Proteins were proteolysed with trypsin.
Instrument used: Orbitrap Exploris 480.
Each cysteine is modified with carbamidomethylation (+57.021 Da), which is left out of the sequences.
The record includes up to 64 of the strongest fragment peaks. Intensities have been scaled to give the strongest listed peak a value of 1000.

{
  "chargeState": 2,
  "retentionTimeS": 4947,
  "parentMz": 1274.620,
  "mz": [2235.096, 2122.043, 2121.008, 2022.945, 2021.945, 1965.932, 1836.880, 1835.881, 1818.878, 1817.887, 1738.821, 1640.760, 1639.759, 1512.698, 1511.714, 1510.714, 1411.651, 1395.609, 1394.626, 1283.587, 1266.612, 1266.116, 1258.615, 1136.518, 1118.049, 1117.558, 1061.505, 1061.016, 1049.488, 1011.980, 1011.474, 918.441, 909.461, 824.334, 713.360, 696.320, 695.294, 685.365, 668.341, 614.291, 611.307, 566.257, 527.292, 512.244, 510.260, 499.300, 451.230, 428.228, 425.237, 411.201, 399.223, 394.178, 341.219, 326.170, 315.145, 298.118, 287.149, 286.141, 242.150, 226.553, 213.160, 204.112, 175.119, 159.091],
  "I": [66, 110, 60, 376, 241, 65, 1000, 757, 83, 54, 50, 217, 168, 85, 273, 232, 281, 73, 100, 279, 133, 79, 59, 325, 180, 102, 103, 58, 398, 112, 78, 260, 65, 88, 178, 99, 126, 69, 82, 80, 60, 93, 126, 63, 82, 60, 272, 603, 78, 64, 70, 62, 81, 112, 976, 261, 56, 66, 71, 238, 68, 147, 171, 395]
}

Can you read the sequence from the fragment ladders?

From precursor m/z 1274.620 and charge 2+, the neutral mass comes to 2547.225 Da.

Reading from the C-terminal end, the y series starts at water plus a proton (19.018):
y1 175.119: +156.101 = R
y3 451.230: +276.111 = a mass that would fit E + F
y4 566.257: +115.027 = D
y5 695.294: +129.037 = E
y6 824.334: +129.040 = E
y8 1049.488: +225.154 = a mass that would fit K + P
y9 1136.518: +87.030 = S
y10 1283.587: +147.069 = F
y11 1411.651: +128.064 = Q
y12 1510.714: +99.063 = V
y13 1639.759: +129.045 = E
y14 1738.821: +99.062 = V
y15 1835.881: +97.060 = P
y? 2021.945: +186.064 = a mass that would fit W, or A + D, or E + G
y? 2121.008: +99.063 = V
Taking the last y ion from MH+ leaves 427.22 = residues not identified by this step

b-ion ladder, read starting at the N-terminus, from a single proton (1.007):
b2 315.145: +314.138 = a mass that would fit Q + W
b3 428.228: +113.083 = L/I
b4 527.292: +99.064 = V
b? 713.360: +186.068 = a mass that would fit W, or A + D, or E + G

What the steps support is (314.138 Da)LV(186.068 Da)PVEVQFS(225.154 Da)EED(276.111 Da)R; they leave the rest open. Mass does not tell L from I, so L stands for either.

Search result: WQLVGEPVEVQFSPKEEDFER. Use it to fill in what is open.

WQ weighs 314.138, for the gap of 314.138.
GE weighs 186.064, for the gap of 186.068.
PK weighs 225.148, for the gap of 225.154.
FE weighs 276.111, for the gap of 276.111.
The whole peptide comes to 2547.228 Da, against 2547.225 measured.

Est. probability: 99%
Fragment ions:
y15 13C	1836.88
b2	315.15
y15	1835.88
b3	428.23
y8	1049.49
imm W	159.09
y17 13C	2022.95
y9	1136.52
y11	1411.65
y10	1283.59
y12 13C	1511.71
y3	451.23
b2-NH3	298.12
y15++	918.44
y17	2021.95
y12	1510.71
y13 13C	1640.76
b6	713.36
y1	175.12
y13	1639.76
precursor-NH3++ 13C	1266.61
y5	695.29
b4	527.29
y17++ 13C	1011.98
int EPV	326.17
y19++	1117.56
y11-NH3	1394.63
y4	566.26
y6	824.33
y15-H2O 13C	1818.88
int QLV	341.22
precursor-NH3++	1266.12
int PVEV	425.24
y17++	1011.47
int QL	242.15
int LVGE	399.22
a6	685.37
int LV	213.16
int VGE	286.14
b3-NH3	411.20
y18	2121.01
a4	499.30
y18++	1061.02
a2	287.15
y15-H2O	1817.89
y14	1738.82